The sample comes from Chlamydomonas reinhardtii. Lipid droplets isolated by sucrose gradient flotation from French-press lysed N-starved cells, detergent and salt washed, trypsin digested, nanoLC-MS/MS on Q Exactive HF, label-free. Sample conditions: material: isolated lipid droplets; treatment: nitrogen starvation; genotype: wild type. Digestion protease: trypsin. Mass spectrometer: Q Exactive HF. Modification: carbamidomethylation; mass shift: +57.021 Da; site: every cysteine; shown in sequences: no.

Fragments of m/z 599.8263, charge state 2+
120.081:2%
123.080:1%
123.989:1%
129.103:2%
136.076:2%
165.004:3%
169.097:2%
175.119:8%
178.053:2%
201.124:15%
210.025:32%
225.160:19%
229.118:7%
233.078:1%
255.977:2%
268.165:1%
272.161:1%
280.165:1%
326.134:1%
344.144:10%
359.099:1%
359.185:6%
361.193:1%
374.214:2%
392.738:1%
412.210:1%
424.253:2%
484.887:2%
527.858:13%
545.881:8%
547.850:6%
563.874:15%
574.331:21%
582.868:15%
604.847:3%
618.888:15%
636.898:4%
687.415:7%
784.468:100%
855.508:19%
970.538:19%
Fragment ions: y_1 +R = 175.119, y_3 +AQ = 374.214, y_5 +SL = 574.331, y_6 +L = 687.415, y_7 +P = 784.468, y_7(2+) = 392.738, y_8 +A = 855.508, y_9 +D = 970.538, b_2 +DL = 229.118, b_3 +D = 344.144, b_3-H2O = 326.134, a_2 = 201.124, int AP = 169.097, int SLA = 272.161
Top hit: DLDAPLSLAQR
P(correct): 0.99
Mods: none
Molecular formula: C51H87N15O18
Precursor error: +2.2 ppm
Explained intensity: 57%
Bond coverage: 7 of 10
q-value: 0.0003
Protein's organism: Chlamydomonas reinhardtii
Measured neutral mass: 1197.638 Da
Order not fixed by the main ion series: D1-L2, S7-L8, A9-Q10